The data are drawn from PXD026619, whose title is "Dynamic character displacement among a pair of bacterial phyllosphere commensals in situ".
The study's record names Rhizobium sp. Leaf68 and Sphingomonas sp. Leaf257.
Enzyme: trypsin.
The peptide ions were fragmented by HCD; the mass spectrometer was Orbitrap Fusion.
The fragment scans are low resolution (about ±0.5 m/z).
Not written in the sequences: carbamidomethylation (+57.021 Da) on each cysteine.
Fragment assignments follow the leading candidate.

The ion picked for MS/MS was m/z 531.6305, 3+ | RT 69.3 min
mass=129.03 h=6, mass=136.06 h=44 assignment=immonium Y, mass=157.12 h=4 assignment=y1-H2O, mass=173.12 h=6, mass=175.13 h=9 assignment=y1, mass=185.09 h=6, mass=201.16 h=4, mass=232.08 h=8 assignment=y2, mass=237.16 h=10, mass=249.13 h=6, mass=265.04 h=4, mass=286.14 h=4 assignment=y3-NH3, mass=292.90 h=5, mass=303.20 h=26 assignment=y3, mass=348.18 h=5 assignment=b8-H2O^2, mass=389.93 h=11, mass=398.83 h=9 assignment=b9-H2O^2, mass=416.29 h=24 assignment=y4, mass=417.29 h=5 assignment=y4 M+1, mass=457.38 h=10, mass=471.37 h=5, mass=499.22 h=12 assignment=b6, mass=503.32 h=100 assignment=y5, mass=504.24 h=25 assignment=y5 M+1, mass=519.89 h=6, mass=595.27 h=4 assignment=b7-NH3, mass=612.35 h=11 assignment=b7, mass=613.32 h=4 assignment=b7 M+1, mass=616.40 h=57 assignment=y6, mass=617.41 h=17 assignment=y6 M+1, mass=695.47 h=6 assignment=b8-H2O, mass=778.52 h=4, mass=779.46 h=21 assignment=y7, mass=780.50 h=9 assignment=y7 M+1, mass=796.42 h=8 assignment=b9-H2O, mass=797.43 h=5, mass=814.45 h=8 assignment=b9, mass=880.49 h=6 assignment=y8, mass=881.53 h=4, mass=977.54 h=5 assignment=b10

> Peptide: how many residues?
Number of residues: 16.

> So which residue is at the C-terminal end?
R, that is, arginine.

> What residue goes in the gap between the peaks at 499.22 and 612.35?
The peaks are 113.13 apart, matching leucine or isoleucine (L/I) with residue mass 113.08.

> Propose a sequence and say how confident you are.
GNKGAALTTYLSLAGR 0.99

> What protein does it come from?
Ribonuclease E (rne, A0A7Z0IWM7, Rhizobium leguminosarum), residues 287 to 302 (shared; other genes: 4).

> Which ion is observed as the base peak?
The peak at m/z 503.32 comes from y5, that is, the last 5 residues (SLAGR), charge 1+.

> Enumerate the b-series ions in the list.
b6, b7, b9 and b10.

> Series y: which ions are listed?
y1, y2, y3, y4, y5, y6, y7 and y8.